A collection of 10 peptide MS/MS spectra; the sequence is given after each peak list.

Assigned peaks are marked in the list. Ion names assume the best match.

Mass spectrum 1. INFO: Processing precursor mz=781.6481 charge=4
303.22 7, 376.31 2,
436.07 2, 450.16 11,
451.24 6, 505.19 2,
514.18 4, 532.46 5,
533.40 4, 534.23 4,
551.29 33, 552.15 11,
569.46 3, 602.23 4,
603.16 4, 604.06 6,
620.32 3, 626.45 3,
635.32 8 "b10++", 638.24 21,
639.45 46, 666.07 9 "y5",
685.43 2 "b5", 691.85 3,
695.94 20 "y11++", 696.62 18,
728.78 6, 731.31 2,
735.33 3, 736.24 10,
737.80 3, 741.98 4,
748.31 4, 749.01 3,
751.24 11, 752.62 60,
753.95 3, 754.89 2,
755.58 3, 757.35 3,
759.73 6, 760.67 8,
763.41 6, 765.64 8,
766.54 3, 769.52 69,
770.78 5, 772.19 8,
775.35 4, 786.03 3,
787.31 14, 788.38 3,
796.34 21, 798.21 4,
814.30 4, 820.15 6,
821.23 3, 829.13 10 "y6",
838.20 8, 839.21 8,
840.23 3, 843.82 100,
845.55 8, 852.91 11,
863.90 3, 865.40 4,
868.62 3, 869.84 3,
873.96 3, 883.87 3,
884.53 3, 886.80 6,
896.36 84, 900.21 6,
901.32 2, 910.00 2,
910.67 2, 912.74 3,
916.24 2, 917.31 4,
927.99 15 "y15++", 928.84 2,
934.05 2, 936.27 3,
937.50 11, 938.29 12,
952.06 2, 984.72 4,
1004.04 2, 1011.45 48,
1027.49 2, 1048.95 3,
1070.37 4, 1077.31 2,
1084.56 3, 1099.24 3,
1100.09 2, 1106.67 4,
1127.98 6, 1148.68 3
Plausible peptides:
* [TMT6plex]-LGLTAIQTQNPGFYYQQAAYYAQER	0.90

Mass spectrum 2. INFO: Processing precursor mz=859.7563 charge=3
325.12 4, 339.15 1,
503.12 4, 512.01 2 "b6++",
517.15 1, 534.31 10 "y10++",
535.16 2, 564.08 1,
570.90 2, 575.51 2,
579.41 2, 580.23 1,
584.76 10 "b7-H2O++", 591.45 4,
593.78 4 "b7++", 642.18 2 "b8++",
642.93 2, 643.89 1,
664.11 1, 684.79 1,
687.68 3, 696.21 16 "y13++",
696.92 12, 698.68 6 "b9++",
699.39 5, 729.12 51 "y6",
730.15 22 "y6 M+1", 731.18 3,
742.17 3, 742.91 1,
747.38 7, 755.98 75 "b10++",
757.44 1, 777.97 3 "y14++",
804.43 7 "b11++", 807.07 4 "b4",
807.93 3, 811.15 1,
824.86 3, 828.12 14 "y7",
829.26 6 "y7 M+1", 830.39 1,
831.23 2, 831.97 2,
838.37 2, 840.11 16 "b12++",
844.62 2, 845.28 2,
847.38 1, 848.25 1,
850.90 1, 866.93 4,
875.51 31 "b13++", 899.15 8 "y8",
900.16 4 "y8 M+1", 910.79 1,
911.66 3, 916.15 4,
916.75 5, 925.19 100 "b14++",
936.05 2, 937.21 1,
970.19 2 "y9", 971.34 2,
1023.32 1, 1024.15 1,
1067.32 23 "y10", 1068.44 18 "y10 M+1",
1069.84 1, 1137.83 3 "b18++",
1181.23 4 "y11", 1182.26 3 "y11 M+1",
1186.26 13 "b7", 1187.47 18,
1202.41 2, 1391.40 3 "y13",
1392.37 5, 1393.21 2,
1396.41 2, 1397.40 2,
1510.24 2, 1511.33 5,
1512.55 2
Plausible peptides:
* [TMT6plex]-HNYYESYPLNPAAVPDNVER	0.99

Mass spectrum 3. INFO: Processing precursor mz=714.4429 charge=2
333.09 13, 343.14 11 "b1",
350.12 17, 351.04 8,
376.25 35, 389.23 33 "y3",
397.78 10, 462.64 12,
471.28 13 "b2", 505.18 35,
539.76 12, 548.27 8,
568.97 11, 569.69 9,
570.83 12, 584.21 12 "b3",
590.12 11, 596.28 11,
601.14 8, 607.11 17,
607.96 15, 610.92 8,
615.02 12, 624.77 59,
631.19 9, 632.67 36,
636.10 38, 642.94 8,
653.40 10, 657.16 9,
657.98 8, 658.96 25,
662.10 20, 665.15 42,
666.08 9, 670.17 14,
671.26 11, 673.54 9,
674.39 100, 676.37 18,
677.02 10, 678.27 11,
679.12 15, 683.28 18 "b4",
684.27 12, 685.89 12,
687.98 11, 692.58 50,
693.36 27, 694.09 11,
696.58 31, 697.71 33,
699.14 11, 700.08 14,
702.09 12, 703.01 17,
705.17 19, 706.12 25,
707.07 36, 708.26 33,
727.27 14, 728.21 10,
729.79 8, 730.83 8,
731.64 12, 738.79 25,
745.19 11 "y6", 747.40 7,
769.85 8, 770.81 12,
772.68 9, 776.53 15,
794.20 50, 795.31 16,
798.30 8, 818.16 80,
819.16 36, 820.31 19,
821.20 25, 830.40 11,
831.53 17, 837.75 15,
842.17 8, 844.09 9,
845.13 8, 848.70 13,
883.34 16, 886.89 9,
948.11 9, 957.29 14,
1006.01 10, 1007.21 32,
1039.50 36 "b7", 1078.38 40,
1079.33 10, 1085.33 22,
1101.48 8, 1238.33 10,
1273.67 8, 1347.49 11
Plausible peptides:
* [TMT6plex]-IQLVIQDTLR	0.90

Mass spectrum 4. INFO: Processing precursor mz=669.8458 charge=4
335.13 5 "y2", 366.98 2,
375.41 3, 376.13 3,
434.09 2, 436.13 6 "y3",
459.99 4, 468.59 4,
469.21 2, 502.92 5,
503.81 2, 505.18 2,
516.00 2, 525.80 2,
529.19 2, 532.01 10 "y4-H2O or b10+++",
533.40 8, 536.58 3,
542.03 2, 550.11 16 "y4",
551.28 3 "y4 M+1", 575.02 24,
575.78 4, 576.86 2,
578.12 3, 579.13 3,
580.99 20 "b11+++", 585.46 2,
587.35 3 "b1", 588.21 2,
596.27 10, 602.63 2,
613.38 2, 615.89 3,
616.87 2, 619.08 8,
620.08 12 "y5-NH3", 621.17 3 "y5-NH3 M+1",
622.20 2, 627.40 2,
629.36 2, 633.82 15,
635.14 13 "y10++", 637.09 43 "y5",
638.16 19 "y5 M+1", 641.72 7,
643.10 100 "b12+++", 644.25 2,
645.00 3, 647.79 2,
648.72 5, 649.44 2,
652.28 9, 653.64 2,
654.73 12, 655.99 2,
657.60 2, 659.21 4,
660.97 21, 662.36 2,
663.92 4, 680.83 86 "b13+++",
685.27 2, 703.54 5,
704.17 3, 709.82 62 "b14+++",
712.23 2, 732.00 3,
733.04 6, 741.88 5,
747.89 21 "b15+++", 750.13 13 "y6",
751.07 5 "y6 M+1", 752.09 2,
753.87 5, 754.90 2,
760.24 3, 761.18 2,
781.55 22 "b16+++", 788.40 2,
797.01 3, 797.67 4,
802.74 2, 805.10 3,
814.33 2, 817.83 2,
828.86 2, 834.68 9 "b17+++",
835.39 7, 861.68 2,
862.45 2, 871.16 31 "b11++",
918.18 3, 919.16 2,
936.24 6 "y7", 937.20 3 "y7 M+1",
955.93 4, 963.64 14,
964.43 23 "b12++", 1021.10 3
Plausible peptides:
* [TMT6plex]-K[TMT6plex]RGDDFETVSFWLSNTC[Carbamidomethyl]R	0.99

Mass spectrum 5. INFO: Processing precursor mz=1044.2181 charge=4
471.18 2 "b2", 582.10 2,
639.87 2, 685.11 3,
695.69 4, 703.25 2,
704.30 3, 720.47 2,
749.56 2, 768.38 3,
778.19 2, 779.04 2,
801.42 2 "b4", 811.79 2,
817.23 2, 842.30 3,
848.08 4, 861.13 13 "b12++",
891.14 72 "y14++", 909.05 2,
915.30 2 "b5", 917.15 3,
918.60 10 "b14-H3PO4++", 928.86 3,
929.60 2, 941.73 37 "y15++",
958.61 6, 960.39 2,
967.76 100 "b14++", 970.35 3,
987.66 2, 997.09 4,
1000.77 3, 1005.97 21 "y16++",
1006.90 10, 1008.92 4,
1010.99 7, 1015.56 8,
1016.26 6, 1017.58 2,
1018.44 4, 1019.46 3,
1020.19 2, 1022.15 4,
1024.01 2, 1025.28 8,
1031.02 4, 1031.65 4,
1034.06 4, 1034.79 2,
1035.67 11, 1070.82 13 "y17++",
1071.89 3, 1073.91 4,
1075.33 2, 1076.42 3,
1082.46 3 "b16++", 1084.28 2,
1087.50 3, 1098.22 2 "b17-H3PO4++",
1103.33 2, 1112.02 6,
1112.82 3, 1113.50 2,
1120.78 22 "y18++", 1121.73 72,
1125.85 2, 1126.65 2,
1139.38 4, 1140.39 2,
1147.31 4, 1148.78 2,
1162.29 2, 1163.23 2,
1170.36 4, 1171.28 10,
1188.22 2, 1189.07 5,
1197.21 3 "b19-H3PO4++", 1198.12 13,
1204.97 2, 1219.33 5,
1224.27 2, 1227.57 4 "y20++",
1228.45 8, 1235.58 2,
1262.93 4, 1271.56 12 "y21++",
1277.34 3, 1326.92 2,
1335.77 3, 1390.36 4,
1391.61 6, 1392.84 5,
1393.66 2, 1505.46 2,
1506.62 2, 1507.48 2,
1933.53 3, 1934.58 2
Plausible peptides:
* [TMT6plex]-QIS[Phospho]YNC[Carbamidomethyl]SDLDQSNVTEETPEGEEHPVADTENK[TMT6plex]	0.85
* [TMT6plex]-QISY[Phospho]NC[Carbamidomethyl]SDLDQSNVTEETPEGEEHPVADTENK[TMT6plex]	0.10
Localization is not certain.

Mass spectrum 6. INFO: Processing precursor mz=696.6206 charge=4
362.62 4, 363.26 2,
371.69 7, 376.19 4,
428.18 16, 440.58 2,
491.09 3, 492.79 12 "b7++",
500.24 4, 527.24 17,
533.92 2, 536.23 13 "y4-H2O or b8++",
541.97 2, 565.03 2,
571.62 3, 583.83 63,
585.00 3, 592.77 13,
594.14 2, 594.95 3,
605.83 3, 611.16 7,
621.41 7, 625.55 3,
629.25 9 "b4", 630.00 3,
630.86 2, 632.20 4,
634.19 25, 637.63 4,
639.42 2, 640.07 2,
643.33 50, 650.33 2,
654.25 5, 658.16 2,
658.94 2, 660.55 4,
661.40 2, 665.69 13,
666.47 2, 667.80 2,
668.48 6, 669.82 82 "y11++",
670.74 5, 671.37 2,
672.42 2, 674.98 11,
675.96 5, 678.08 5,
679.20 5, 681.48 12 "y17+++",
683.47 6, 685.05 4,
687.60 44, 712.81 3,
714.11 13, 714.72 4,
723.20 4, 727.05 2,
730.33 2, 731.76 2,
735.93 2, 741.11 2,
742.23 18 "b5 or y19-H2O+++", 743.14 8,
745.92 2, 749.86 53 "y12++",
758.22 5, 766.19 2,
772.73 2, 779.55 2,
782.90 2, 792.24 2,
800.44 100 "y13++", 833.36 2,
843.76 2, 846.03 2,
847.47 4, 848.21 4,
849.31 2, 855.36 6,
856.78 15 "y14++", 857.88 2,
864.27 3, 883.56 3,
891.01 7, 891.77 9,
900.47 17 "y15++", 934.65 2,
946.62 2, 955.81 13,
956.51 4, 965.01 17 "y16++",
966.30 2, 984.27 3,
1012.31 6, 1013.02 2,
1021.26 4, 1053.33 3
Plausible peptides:
* [TMT6plex]-ALQSLLESLTC[Carbamidomethyl]PPYTPTQHLER	0.99

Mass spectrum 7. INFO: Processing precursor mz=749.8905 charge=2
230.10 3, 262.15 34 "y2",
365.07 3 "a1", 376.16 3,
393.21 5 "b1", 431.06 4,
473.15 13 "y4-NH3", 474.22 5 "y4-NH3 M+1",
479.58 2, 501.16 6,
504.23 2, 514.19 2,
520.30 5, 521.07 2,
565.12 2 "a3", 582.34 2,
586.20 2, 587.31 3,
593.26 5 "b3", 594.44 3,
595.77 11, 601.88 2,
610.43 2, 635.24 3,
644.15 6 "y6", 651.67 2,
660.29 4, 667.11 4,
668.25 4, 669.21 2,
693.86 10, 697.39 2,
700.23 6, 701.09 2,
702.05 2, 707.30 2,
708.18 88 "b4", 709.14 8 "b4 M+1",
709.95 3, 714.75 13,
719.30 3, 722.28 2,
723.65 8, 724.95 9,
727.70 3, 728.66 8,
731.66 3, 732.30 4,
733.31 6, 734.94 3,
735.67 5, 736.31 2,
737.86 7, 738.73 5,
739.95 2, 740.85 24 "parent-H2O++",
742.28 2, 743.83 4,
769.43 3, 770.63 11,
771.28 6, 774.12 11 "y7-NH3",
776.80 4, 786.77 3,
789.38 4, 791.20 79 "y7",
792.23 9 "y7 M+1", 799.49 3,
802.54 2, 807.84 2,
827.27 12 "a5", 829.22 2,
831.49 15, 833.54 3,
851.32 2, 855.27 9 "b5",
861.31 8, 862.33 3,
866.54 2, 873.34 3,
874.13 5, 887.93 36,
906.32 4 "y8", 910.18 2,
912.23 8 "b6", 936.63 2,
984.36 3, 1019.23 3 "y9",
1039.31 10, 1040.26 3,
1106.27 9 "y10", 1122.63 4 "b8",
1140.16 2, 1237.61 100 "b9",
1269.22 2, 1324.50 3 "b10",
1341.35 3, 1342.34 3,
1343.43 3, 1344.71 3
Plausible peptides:
* [TMT6plex]-YSLDFGPLDSR	0.99

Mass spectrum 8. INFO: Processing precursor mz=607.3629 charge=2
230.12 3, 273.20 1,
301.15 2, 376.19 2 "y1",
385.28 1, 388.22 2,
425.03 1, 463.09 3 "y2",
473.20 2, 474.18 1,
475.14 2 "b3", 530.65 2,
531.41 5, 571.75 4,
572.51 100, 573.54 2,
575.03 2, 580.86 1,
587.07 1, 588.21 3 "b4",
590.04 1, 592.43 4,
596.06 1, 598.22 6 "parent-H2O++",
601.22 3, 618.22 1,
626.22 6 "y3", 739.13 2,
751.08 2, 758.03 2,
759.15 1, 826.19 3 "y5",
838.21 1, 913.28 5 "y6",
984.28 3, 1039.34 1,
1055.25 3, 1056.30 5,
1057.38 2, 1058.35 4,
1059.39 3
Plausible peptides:
* [TMT6plex]-ASSIYSK[TMT6plex]	0.90

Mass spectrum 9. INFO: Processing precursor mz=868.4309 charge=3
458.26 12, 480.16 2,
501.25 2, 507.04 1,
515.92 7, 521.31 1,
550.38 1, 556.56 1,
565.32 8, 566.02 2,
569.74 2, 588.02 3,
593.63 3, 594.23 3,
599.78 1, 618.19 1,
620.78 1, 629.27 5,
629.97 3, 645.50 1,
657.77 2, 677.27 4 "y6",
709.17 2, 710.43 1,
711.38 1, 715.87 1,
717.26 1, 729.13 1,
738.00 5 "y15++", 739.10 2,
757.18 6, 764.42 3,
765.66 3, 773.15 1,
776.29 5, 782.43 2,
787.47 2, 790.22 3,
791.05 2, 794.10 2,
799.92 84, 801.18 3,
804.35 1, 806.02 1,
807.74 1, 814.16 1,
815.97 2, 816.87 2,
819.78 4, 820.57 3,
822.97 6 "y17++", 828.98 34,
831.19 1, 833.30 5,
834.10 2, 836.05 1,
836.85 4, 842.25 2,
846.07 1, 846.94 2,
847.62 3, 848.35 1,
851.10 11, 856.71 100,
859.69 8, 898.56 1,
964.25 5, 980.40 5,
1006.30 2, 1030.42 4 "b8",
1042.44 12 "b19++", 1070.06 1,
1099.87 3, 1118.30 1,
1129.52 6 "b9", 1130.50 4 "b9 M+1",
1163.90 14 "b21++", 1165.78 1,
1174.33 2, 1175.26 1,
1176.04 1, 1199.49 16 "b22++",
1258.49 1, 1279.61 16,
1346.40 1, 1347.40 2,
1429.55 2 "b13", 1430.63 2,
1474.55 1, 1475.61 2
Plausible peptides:
* [TMT6plex]-GTISENQAVGAGDPASELRDQAST	0.90

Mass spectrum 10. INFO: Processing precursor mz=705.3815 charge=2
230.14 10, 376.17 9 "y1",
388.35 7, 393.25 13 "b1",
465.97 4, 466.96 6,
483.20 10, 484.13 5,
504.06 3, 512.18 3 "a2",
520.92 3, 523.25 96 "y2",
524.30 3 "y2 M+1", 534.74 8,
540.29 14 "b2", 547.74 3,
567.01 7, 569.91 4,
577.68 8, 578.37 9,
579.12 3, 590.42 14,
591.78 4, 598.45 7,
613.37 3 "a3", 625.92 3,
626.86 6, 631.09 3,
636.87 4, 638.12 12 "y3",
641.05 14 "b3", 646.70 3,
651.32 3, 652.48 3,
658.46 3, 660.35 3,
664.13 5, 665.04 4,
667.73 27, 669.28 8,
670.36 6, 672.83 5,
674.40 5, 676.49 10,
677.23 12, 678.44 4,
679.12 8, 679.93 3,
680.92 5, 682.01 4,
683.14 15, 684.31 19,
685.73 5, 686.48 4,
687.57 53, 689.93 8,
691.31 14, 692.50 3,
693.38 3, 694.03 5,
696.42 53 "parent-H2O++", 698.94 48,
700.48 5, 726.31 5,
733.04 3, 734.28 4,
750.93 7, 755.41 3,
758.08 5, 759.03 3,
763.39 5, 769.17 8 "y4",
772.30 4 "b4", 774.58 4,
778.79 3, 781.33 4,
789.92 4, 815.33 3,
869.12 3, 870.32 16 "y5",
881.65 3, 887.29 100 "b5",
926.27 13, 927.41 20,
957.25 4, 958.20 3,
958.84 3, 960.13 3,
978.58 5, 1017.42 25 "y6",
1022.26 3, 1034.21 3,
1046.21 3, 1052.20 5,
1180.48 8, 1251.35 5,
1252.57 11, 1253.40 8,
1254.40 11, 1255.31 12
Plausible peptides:
* [TMT6plex]-YFTMDFK[TMT6plex]	0.99

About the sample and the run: Species: Mus musculus. The proteins had been digested by trypsin. MS2 fragmentation method: CID. Fragment m/z values are accurate only to about 0.5.